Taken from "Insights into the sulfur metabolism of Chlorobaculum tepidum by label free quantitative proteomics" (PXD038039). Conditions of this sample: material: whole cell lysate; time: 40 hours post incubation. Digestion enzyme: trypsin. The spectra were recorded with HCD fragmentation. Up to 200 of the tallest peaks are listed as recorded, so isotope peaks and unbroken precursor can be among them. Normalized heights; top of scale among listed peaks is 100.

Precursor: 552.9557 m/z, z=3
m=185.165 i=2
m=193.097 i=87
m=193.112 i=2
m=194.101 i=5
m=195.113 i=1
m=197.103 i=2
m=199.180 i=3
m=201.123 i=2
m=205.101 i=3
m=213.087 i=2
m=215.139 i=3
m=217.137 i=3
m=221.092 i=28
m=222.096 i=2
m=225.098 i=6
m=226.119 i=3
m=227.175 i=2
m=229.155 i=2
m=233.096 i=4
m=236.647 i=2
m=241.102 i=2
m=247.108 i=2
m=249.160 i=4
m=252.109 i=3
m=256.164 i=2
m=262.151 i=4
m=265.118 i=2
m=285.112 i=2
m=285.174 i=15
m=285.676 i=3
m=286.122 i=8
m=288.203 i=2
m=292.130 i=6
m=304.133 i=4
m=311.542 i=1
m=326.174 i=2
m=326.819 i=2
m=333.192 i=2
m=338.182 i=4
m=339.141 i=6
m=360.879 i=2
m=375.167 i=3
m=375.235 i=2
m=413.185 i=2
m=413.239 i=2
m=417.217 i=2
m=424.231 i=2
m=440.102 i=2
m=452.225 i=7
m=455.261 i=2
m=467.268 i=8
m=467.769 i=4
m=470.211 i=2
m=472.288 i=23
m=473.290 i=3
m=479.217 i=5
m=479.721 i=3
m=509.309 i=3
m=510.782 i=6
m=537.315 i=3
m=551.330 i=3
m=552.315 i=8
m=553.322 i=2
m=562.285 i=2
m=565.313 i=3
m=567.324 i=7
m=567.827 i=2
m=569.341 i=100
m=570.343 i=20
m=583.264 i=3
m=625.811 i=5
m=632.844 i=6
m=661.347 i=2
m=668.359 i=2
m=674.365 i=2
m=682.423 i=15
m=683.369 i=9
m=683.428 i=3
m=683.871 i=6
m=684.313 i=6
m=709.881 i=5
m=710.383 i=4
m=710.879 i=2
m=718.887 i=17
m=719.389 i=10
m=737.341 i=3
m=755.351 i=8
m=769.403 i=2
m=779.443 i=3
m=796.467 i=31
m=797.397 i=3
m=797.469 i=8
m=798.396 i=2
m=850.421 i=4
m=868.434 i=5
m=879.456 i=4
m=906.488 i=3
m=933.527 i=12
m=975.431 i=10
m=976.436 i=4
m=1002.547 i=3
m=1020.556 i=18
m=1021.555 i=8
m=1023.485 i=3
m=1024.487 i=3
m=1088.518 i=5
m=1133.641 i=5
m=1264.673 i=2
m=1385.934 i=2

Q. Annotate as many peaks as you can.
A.
m/z 262.151: y_2
m/z 375.235: y_3
m/z 472.288: y_4
m/z 236.647: y_4^2+
m/z 569.341: y_5
m/z 285.174: y_5^2+
m/z 682.423: y_6
m/z 796.467: y_7
m/z 933.527: y_8
m/z 467.268: y_8^2+
m/z 1020.556: y_9
m/z 510.782: y_9^2+
m/z 1133.641: y_10
m/z 567.324: y_10^2+
m/z 1264.673: y_11
m/z 632.844: y_11^2+
m/z 683.369: y_12^2+
m/z 718.887: y_13^2+
m/z 221.092: b_2
m/z 292.130: b_3
m/z 975.431: b_9
m/z 1088.518: b_10
m/z 455.261: y_4-NH3
m/z 551.330: y_5-H2O
m/z 779.443: y_7-NH3
m/z 1002.547: y_9-H2O
m/z 674.365: y_12-H2O^2+
m/z 709.881: y_13-H2O^2+
m/z 375.167: b_4-H2O
m/z 479.217: b_9-H2O^2+
m/z 193.097: a_2
m/z 195.113: int PP
m/z 197.103: int SH-CO
m/z 201.123: int IS
m/z 205.101: int TM-CO
m/z 225.098: int SH
m/z 233.096: int TM
m/z 252.109: int HN
m/z 286.122: int ATM-H2O
m/z 304.133: int ATM
m/z 338.182: int ISH
m/z 339.141: int SHN
m/z 417.217: int ATMI
m/z 452.225: int ISHN
m/z 194.101: a_2 13C
m/z 222.096: b_2 13C
m/z 285.676: y_5^2+ 13C
m/z 467.769: y_8^2+ 13C
m/z 473.290: y_4 13C
m/z 479.721: b_9-H2O^2+ 13C
m/z 567.827: y_10^2+ 13C
m/z 570.343: y_5 13C
m/z 683.428: y_6 13C
m/z 683.871: y_12^2+ 13C
m/z 710.383: y_13-H2O^2+ 13C
m/z 710.879: y_13-H2O^2+ 13C2
m/z 719.389: y_13^2+ 13C
m/z 797.469: y_7 13C
m/z 976.436: b_9 13C
m/z 1021.555: y_9 13C

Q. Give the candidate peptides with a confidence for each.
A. GYATMISHNIPPLSR [near certain]

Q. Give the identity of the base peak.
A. At m/z 569.341 the ion is y_5, which denotes the last 5 residues (PPLSR), charge 1+.

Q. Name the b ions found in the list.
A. b2, b3, b9 and b10.

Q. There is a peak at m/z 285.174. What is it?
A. What appears at m/z 285.174 is y_5^2+, namely the last 5 residues (PPLSR), charge 2+.